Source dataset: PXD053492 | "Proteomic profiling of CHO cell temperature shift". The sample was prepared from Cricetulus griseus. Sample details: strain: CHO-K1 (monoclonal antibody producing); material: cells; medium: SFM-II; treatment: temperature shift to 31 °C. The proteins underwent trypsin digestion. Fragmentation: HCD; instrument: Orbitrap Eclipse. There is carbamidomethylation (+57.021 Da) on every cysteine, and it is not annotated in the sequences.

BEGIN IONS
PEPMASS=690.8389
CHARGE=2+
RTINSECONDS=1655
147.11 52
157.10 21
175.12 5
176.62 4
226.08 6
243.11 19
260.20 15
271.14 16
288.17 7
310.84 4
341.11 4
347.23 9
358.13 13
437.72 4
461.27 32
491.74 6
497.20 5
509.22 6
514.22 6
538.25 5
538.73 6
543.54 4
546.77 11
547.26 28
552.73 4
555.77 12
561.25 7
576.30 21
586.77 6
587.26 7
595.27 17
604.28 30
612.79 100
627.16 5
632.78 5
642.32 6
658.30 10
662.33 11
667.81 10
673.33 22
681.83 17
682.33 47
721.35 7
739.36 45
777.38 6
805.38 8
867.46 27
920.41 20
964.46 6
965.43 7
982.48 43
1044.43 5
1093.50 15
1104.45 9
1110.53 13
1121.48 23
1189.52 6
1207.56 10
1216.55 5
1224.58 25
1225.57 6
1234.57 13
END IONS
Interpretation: GVNQDKYDNSLK, secure
Modifications: none
Matched intensity: 83%
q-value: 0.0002
Neutral mass: 1379.663 Da
Cleavage: one end was not made by the enzyme
Order not fixed by the main ion series: none
Identified fragments:
* 612.79 = y10(2+)
* 147.11 = y1
* 682.33 = precursor-NH3(2+)
* 739.36 = y6
* 982.48 = y8
* 461.27 = y4
* 604.28 = y10-NH3(2+)
* 547.26 = y9-NH3(2+)
* 867.46 = y7
* 1224.58 = y10
* 1121.48 = b10
* 157.10 = b2
* 576.30 = y5
* 920.41 = b8
* 243.11 = internal-NQ
* 681.83 = precursor-H2O(2+)
* 271.14 = b3
* 1093.50 = y9-NH3
* 260.20 = y2
* 1234.57 = b11
* 1110.53 = y9
* 358.13 = internal-NQD
* 555.77 = y9(2+)
* 546.77 = y9-H2O(2+)
* 662.33 = y11(2+)
* 1207.56 = y10-NH3
* 1104.45 = b10-NH3
* 347.23 = y3
* 805.38 = b7
* 721.35 = y6-H2O
* 561.25 = b10(2+)
* 509.22 = b9-NH3(2+)
* 642.32 = b6
* 964.46 = y8-H2O
* 491.74 = y8(2+)
* 514.22 = b5
* 1216.55 = b11-H2O
* 497.20 = b5-NH3
* 552.73 = b10-NH3(2+)